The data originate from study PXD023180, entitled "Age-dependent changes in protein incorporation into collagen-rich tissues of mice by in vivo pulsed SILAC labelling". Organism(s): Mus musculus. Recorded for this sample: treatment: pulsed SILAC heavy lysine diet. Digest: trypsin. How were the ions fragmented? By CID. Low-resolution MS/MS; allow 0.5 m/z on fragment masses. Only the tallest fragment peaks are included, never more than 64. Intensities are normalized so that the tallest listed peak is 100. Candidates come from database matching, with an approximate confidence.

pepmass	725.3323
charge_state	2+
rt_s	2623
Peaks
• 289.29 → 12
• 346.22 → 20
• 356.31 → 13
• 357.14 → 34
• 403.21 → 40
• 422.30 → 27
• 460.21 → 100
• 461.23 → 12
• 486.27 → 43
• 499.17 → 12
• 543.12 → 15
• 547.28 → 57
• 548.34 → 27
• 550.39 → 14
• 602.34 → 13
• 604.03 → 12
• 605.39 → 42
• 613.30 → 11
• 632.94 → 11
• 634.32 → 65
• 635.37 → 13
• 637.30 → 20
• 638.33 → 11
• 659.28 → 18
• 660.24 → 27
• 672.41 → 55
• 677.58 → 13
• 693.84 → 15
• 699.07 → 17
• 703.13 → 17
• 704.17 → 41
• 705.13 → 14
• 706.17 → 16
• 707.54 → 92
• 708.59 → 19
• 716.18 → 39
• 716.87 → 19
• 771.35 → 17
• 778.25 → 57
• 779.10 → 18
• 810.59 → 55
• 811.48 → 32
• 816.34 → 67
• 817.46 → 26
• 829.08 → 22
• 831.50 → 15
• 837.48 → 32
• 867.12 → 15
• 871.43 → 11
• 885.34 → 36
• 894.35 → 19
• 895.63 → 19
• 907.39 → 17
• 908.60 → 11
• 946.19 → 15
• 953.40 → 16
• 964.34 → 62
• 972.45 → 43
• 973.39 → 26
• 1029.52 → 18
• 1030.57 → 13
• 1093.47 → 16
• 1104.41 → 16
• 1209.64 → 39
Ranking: {"[+43.0058]-SLLEGEGSSSGGGGGR": "90%"}
Modifications: carbamylation on the N-terminus; Theoretical neutral mass: 1448.6492 Da; Share of listed intensity explained: 54%; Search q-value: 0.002; Taxon: Mus musculus; Measured neutral mass: 1448.650 Da
Matched peaks: y(6) at 460.21 | b(8) at 816.34 | y(8) at 634.32 | y(12) at 964.34 | y(10) at 778.25 | y(7) at 547.28 | b(6) at 672.41 | b(10)-H2O at 972.45 | b(4) at 486.27 | y(5) at 403.21 | p-H2O²⁺ at 716.18 | b(9)-H2O at 885.34 | b(3) at 357.14 | y(7) iso1 at 548.34 | b(10)-H2O iso1 at 973.39 | b(8) iso1 at 817.46 | y(4) at 346.22 | y(10) iso1 at 779.10 | b(11)-H2O at 1029.52 | y(11) at 907.39 | y(13) at 1093.47 | b(12) at 1104.41 | y(8) iso1 at 635.37 | b(11)-H2O iso1 at 1030.57 | y(3) at 289.29 | y(14)²⁺ at 604.03 | y(6) iso1 at 461.23